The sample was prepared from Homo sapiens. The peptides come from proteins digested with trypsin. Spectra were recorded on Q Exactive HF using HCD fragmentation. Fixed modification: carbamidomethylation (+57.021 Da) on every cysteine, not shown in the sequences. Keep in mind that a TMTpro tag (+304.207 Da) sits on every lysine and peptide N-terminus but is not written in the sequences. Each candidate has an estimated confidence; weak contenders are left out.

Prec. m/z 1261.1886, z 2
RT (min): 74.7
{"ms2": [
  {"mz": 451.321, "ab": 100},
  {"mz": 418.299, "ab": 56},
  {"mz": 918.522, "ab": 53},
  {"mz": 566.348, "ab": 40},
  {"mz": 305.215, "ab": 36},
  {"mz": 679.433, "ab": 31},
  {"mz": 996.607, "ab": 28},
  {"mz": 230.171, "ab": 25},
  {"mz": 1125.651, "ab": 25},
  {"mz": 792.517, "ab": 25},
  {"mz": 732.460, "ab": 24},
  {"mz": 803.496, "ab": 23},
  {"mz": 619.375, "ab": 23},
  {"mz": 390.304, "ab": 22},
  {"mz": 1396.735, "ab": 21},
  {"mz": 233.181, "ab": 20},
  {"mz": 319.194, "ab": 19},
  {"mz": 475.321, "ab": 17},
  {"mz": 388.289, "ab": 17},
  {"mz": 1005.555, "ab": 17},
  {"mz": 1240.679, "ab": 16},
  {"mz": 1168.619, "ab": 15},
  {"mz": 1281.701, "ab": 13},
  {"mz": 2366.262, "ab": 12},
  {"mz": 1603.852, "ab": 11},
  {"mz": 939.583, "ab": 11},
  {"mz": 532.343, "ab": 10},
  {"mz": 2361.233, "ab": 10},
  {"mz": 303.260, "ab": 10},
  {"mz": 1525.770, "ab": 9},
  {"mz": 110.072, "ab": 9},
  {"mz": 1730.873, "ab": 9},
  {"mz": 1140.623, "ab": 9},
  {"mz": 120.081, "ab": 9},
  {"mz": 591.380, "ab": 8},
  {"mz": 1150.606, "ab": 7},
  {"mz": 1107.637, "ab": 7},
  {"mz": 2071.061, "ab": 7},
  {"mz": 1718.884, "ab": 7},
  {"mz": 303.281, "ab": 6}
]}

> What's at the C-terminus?
Lysine [K].

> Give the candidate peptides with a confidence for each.
LGGSLADSYLDEGFLLDK
Estimated probability: 0.99

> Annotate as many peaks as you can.
  451.321 y1
  418.299 b1
  918.522 b7
  566.348 y2
  305.215 whole tag
  679.433 y3
  996.607 y6
  1125.651 y7
  792.517 y4
  732.460 b5
  803.496 b6
  619.375 b4
  390.304 a1
  1396.735 b11
  475.321 b2
  1005.555 b8
  1240.679 y8
  1168.619 b9
  1281.701 b10
  1603.852 y11
  939.583 y5
  532.343 b3
  1525.770 b12
  1140.623 a9
  120.081 immonium F
  591.380 a4
  1150.606 b9-H2O
  1107.637 y7-H2O
  2071.061 b17
  1718.884 y12